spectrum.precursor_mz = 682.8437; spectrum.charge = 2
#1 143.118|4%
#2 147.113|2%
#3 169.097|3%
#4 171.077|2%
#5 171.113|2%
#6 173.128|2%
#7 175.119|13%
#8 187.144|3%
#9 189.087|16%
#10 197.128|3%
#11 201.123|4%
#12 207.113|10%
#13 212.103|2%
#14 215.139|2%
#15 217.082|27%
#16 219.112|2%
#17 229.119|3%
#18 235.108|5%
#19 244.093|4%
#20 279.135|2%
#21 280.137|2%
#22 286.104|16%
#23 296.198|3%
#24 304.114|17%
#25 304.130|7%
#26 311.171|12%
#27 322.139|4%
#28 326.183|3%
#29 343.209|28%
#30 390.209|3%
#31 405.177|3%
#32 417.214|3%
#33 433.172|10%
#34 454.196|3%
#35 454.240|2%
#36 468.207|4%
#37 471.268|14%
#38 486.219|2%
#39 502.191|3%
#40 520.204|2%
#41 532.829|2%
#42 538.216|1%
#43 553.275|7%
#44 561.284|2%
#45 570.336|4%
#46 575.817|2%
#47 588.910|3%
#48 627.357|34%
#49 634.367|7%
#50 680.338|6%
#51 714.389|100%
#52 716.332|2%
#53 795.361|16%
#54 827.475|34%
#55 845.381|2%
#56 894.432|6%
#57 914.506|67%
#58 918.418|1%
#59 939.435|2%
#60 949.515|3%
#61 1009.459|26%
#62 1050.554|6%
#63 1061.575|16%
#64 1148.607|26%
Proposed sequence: SESFSISGVQPAR
Confidence: 0.99
Modified residues: none; Molecular formula: C58H93N17O21; Calculated mass: 1363.6732 Da; Precursor mass error: -0.3 ppm; Matched intensity: 74%; Bond coverage: 10 of 12; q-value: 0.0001; From protein: Traf2 and NCK-interacting protein kinase (Tnik, P83510); Organism: Mus musculus; Precursor neutral mass: 1363.673 Da
Interpreted peaks:
- 169.097: int PA
- 173.128: int SI-CO
- 175.119: y1
- 189.087: a2
- 201.123: int SI
- 207.113: int SF-CO
- 217.082: b2
- 235.108: int SF
- 286.104: b3-H2O
- 304.114: b3
- 304.130: int SFS-H2O
- 322.139: int SFS
- 326.183: y3-NH3
- 343.209: y3
- 433.172: b4-H2O
- 454.240: y4-NH3
- 471.268: y4
- 520.204: b5-H2O
- 538.216: b5
- 570.336: y5
- 627.357: y6
- 714.389: y7
- 827.475: y8
- 914.506: y9
- 1061.575: y10
- 1148.607: y11

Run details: The analysed material came from Mus musculus. Recorded for this sample: material: RNA pull-down eluate from differentiated neuronal cell lysate; extract: desthiobiotinylated RNA affinity purification. Protease used: trypsin. Acquired on Q Exactive HF. These are deconvoluted peaks, so an ion of higher charge, the precursor included, can appear at its 1+ m/z.